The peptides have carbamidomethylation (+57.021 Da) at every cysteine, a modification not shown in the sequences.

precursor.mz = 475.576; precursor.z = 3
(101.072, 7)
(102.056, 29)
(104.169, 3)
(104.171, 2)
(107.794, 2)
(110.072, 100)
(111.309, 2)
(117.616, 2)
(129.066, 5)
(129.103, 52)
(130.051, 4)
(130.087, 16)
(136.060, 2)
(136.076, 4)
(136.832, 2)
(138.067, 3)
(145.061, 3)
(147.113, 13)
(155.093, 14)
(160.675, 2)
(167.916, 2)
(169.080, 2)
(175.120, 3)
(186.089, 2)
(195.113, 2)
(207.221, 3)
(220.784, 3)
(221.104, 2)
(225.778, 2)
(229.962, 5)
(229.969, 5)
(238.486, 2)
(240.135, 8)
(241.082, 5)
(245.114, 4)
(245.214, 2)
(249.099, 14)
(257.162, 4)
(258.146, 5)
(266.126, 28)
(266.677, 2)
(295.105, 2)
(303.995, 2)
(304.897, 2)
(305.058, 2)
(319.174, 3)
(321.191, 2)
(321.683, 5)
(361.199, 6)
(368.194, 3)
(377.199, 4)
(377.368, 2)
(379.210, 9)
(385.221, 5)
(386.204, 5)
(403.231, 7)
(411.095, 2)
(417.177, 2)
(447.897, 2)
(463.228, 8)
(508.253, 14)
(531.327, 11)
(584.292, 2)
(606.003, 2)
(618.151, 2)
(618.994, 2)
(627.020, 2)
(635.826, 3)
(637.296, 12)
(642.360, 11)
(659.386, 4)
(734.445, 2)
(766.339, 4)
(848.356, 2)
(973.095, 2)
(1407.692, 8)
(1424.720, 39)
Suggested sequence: HQLEEEQKQQK
Probability correct: 0.99
PTMs: none | Chemical formula: C59H97N19O22 | Theoretical neutral mass: 1423.7056 Da | Explained intensity: 72% | Backbone bonds with an ion: 8 of 10 | Species: Mus musculus | Precursor neutral mass: 1423.706 Da | Order not fixed by the main ion series: H1-Q2
Assigned peaks: immonium H 110.072 | y1-18 129.103 | precursor 1424.720 | immonium E 102.056 | b2 266.126 | y1-17 130.087 | b4 508.253 | b2-17 249.099 | y1 147.113 | b5 637.296 | y4 531.327 | y5-17 642.360 | b3 379.210 | y3 403.231 | immonium Q 101.072 | b3-18 361.199 | y5-17(2+) 321.683 | y3-17 386.204 | y3-18 385.221 | y2-17 258.146 | y5 659.386 | b6 766.339 | y2-18 257.162 | y10-17(2+) 635.826

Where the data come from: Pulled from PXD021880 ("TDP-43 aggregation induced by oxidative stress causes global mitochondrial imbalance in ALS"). This one is from Mus musculus. Peptides were produced with trypsin as the protease. Source instrument: Q Exactive HF. Peaks come from MaxQuant's processed lists, in which most multiply charged fragments are given as 1+.